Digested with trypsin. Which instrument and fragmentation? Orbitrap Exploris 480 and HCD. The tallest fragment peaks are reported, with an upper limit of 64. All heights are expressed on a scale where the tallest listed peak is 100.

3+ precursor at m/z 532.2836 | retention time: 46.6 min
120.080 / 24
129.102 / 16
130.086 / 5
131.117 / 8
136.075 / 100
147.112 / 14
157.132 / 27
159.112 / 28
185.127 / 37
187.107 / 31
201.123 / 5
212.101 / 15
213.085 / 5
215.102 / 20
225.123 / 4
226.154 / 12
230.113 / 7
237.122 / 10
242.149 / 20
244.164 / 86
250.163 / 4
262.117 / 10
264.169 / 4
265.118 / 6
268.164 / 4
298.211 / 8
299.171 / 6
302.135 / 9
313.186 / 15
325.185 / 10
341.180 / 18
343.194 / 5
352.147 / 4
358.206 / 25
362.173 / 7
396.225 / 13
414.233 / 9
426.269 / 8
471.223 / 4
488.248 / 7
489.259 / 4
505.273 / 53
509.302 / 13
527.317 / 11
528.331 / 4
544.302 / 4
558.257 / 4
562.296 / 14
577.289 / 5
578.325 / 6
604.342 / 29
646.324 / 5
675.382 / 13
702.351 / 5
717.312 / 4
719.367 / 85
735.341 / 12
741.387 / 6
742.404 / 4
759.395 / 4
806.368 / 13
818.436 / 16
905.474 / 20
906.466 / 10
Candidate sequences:
- IALQTYSVDVFNPK (99%)
Chemical formula: C74H115N17O22
Monoisotopic mass: 1593.8403 Da
Precursor error: -7.1 ppm
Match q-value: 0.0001
Observed mass: 1593.829 Da
Order not fixed by the main ion series: none
Interpreted peaks:
120.080 / 24 "imm(F)"
129.102 / 16 "y1-18"
130.086 / 5 "y1-17"
131.117 / 8 "unknown"
136.075 / 100 "imm(Y)"
147.112 / 14 "y1"
157.132 / 27 "a2"
159.112 / 28 "int SV-28"
185.127 / 37 "b2"
187.107 / 31 "int SV"
201.123 / 5 "unknown"
212.101 / 15 "int NP"
213.085 / 5 "unknown"
215.102 / 20 "int VD"
225.123 / 4 "unknown"
226.154 / 12 "y2-18"
230.113 / 7 "int QT"
237.122 / 10 "int TY-28"
242.149 / 20 "int LQ"
244.164 / 86 "y2"
250.163 / 4 "unknown"
262.117 / 10 "int FN"
264.169 / 4 "unknown"
265.118 / 6 "int TY"
268.164 / 4 "unknown"
298.211 / 8 "b3"
299.171 / 6 "unknown"
302.135 / 9 "int SVD"
313.186 / 15 "int ALQ"
325.185 / 10 "int LQT-18"
341.180 / 18 "y3-17"
343.194 / 5 "int LQT"
352.147 / 4 "int TYS"
358.206 / 25 "y3"
362.173 / 7 "unknown"
396.225 / 13 "unknown"
414.233 / 9 "int ALQT"
426.269 / 8 "b4"
471.223 / 4 "unknown"
488.248 / 7 "y4-17"
489.259 / 4 "unknown"
505.273 / 53 "y4"
509.302 / 13 "b5-18"
527.317 / 11 "b5"
528.331 / 4 "unknown"
544.302 / 4 "unknown"
558.257 / 4 "unknown"
562.296 / 14 "unknown"
577.289 / 5 "unknown"
578.325 / 6 "unknown"
604.342 / 29 "y5"
646.324 / 5 "unknown"
675.382 / 13 "unknown"
702.351 / 5 "unknown"
717.312 / 4 "unknown"
719.367 / 85 "y6"
735.341 / 12 "unknown"
741.387 / 6 "y13^2"
742.404 / 4 "unknown"
759.395 / 4 "b7-18"
806.368 / 13 "unknown"
818.436 / 16 "y7"
905.474 / 20 "y8"
906.466 / 10 "unknown"